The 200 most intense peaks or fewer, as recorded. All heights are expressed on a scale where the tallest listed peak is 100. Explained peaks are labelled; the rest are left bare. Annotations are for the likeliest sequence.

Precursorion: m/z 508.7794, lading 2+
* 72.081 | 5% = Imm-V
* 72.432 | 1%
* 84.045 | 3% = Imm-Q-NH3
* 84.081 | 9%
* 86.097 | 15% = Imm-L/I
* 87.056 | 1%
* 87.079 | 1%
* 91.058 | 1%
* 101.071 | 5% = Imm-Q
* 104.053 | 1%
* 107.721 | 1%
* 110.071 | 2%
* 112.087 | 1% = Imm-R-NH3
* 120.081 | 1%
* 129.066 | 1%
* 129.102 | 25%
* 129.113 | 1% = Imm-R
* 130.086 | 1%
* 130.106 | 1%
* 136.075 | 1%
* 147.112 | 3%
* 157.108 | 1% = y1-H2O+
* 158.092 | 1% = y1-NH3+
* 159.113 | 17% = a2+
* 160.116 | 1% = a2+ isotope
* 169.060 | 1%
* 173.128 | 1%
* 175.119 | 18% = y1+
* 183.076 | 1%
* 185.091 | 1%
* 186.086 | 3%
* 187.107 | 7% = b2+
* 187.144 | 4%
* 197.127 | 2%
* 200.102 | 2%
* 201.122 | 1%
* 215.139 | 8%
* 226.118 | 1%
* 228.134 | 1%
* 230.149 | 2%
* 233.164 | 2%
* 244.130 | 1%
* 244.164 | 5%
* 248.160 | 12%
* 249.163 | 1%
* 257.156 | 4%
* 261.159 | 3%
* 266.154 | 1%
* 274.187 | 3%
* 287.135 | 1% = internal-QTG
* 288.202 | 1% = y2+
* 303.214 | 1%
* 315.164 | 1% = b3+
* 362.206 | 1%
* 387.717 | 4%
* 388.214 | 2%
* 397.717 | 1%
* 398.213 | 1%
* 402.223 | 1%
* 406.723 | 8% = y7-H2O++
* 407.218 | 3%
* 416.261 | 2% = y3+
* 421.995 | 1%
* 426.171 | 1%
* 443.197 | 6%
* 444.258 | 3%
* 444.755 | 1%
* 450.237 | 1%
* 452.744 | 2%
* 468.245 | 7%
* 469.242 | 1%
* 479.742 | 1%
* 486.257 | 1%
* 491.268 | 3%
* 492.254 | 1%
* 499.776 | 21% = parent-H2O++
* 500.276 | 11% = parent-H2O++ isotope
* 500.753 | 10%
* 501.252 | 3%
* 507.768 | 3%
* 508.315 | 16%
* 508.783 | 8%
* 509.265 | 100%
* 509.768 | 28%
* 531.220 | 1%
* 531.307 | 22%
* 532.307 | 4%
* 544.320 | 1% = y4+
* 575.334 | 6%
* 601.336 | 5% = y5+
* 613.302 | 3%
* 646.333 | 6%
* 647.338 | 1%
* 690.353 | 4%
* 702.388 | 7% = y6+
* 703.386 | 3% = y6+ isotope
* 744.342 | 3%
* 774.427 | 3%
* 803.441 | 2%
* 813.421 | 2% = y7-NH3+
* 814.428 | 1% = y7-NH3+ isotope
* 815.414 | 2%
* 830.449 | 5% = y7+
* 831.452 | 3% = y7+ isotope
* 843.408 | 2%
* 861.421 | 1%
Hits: {"SVQTGQQIR": "99%"}
Modified residues: none; Monoisotopic mass: 1015.5411 Da; Bonds covered: 7 of 8
Probable second peptide in the scan: RGNDAVMVR, 2+, precursor 509.27. Ions: y2+ 274.19, b4+ 443.20, y5+ 575.33, b6+ 613.30, b7+ 744.34, b8+ 843.41, y8+ 861.42

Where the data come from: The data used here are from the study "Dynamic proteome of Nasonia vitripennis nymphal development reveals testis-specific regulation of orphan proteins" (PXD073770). This sample is of Nasonia vitripennis origin. The proteins had been digested by trypsin. Instrument = Q Exactive HF.